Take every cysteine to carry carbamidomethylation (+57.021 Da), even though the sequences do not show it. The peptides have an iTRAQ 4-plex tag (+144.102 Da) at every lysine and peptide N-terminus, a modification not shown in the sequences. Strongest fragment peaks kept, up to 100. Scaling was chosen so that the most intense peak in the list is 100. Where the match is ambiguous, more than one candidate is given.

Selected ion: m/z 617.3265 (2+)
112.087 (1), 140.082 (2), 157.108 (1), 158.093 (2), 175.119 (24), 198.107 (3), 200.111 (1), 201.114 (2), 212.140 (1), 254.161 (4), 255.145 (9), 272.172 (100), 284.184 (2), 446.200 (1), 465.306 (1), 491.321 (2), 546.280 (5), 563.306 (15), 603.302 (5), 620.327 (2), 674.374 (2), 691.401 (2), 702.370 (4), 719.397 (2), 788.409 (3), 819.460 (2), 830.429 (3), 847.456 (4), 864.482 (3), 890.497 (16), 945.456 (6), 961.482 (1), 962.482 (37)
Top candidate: RFDGVQDPR (confidence 0.99)
Mods: only the fixed ones | Calculated mass: 1232.6384 Da | Cleavages seen: 6 of 8 | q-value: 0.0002 | From protein: Membrane-associated progesterone receptor component 1 (Pgrmc1, O55022) | Precursor neutral mass: 1232.638 Da | Order taken from the database: R1-D3
Fragment ions: 272.17 (y2), 962.48 (b7), 175.12 (y1), 563.31 (b3), 255.15 (y2-NH3), 945.46 (b7-NH3), 546.28 (b3-NH3), 603.30 (b4-NH3), 847.46 (b6), 254.16 (y2-H2O), 702.37 (b5-NH3), 830.43 (b6-NH3), 158.09 (y1-NH3), 819.46 (a6), 691.40 (a5), 719.40 (b5), 620.33 (b4), 157.11 (y1-H2O), 112.09 (imm R-NH3)

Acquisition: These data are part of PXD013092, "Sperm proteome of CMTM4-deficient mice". Source species: Mus musculus. Sample conditions: material: sperm; itraq mix: Cmtm4 knockout and wild type. Digestion of the proteins employed trypsin. MS/MS acquired on Q Exactive.